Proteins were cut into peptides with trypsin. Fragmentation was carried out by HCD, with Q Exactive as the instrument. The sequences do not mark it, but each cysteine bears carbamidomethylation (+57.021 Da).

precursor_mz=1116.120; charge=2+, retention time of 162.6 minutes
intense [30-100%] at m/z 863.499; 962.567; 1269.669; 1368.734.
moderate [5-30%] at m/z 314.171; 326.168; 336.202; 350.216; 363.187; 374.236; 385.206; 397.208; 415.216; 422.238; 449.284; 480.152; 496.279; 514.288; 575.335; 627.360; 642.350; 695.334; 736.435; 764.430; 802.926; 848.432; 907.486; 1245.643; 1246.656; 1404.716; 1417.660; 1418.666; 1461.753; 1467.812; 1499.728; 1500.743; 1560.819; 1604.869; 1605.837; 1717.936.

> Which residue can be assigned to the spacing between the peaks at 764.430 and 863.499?
The gap comes to 99.069. The residue that fits is valine (V), residue mass 99.068.

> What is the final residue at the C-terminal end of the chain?
K = lysine.

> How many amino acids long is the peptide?
Number of residues: 21.

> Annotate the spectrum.
363.187 (y3 +SEK), 575.335 (y5 +LV), 848.432 (y8 +SAD), 1269.669 (y12), 1368.734 (y13 +V), 1467.812 (y14 +V), 1604.869 (y15 +H), 802.926 (y15^2+), 1717.936 (y16 +L), 314.171 (b3 +AEI), 415.216 (b4 +T), 514.288 (b5 +V), 627.360 (b6 +L), 764.430 (b7 +H), 863.499 (b8 +V), 962.567 (b9 +V), 397.208 (b4-18), 496.279 (b5-18), 736.435 (a7), 336.202 (int(HVV)), 350.216 (int(VLH)), 422.238 (int(VPPQ)), 449.284 (int(VLHV))

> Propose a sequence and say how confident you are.
AEITVLHVVPPQVSADLVSEK (very high)

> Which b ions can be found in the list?
b3, b4, b5, b6, b7, b8 and b9.